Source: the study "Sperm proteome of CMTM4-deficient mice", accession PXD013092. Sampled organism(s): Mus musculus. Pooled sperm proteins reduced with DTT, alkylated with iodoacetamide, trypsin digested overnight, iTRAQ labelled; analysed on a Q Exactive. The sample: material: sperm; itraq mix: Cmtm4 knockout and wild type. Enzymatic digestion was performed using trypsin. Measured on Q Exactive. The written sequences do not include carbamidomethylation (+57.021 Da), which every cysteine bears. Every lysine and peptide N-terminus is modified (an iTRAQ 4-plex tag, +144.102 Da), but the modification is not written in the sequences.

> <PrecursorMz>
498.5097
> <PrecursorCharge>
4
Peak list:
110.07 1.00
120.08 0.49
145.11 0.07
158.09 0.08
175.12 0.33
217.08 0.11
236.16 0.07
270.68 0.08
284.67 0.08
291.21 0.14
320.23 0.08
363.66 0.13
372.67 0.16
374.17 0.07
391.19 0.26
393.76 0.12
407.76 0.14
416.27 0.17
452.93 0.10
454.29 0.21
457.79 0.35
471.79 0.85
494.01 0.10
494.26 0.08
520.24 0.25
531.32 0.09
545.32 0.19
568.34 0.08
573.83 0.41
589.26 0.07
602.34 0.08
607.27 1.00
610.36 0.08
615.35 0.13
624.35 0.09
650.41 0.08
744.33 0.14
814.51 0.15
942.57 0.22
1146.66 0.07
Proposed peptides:
#1 GLRPVFQFGTHSESER | very strong
Chemical formula: C85[13C]3H135N26[15N]O26 | Calculated mass: 1990.0143 Da | Mass error: -2.3 ppm | Explained intensity: 82% | Backbone bonds with an ion: 10 of 15 | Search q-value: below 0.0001 | Source protein: Lipid scramblase CLPTM1L (Clptm1l, Q8BXA5) | Position in protein: 377-392 | Organism: Mus musculus | Neutral mass: 1990.010 Da
Ions assigned:
- imm H, 110.07
- imm F, 120.08
- tag ion, 145.11
- y1-NH3, 158.09
- y1, 175.12
- internal-SE, 217.08
- b3++, 236.16
- y6-H2O++, 363.66
- y6++, 372.67
- y3-NH3, 374.17
- y3, 391.19
- b6++, 407.76
- b3-NH3, 454.29
- b7++, 471.79
- parent-H2O++++, 494.01
- parent-NH3++++, 494.26
- y4, 520.24
- b8++, 545.32
- b9++, 573.83
- y5, 607.27
- b10-H2O++, 615.35
- b10++, 624.35
- b5-NH3, 650.41
- y6, 744.33
- b6, 814.51
- b7, 942.57
- b9, 1146.66